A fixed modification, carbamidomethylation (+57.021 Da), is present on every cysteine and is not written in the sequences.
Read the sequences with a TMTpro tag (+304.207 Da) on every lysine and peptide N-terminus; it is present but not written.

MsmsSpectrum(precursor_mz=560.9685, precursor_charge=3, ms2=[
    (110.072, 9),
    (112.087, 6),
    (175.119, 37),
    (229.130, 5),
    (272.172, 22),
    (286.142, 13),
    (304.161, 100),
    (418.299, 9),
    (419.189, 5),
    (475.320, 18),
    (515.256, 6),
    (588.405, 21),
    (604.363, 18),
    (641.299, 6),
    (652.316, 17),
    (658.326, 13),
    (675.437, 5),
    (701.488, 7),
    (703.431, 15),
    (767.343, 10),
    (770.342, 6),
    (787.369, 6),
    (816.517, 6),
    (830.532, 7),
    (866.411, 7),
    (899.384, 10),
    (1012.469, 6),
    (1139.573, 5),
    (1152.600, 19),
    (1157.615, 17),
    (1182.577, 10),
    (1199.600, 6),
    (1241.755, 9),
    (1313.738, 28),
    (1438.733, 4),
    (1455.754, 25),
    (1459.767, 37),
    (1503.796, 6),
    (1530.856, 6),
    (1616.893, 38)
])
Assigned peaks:
304.161: y2
175.119: y1
1313.738: b9-CH4SO
588.405: b3
475.320: b2
658.326: y5-CH4SO
418.299: b1
830.532: b5
701.488: b4
1199.600: y10-CH4SO
787.369: y6-CH4SO
112.087: Imm-R-NH3
419.189: y3
Likeliest peptide: LGLLEEM(ox)RDER
Posterior probability: 99%
Other possibilities: none
Mods: oxidation on M7; Formula: C64[13C]7H122N18[15N]2O24S; Calculated monoisotopic mass: 1679.8837 Da; Error: -0.0 ppm; Intensity explained: 44%; Measured neutral mass: 1679.884 Da

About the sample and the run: The specimen is from Homo sapiens. Proteins were digested with trypsin. Measured on Q Exactive HF-X. Fragment m/z values are singly charged equivalents where a charge could be assigned, and as recorded otherwise.